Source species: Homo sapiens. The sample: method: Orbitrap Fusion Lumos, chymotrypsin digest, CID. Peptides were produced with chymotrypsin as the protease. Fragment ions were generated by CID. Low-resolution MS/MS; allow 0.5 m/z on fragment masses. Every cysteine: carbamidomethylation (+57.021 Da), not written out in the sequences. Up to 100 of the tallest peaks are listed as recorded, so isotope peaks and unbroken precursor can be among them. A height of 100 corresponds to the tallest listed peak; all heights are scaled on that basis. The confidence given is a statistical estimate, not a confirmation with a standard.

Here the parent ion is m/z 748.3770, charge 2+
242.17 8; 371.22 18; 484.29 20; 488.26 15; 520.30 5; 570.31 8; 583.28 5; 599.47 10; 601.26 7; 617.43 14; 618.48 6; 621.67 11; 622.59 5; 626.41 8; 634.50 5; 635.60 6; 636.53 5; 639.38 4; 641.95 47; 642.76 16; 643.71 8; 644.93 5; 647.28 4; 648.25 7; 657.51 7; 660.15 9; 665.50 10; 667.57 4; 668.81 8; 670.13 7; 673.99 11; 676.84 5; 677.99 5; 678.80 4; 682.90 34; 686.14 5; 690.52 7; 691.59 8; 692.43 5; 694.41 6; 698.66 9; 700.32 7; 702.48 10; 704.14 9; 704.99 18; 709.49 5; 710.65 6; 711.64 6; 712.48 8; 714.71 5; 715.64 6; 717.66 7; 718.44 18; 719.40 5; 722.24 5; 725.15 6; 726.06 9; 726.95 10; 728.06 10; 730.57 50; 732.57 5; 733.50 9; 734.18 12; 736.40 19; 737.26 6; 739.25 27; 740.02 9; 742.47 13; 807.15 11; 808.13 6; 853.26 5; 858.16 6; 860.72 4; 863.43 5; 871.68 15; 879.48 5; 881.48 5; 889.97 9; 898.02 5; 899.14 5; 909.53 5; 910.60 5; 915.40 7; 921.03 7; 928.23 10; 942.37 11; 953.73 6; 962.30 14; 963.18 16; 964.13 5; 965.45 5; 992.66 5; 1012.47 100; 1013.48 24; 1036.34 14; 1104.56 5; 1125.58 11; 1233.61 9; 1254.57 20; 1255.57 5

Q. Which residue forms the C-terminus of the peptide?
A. That is leucine or isoleucine (L/I).

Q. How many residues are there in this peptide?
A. Its length is 13 residues.

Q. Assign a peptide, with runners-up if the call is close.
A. LQELPGSEHIEML
Conf.: secure, 99%

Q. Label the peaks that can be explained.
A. y9 1012.47, b12++ or y12-H2O++ 682.90, prec-H2O++ 739.25, y9 isotope 1013.48, y11 1254.57, b4 484.29, b3 371.22, b11++ 617.43, y10 1125.58, b11 1233.61, b2 242.17, y8 915.40, b10 1104.56, y11 isotope 1255.57

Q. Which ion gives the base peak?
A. m/z 1012.47 is y9: the last 9 residues (PGSEHIEML), charge 1+.

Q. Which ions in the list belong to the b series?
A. b2, b3, b4, b10 and b11.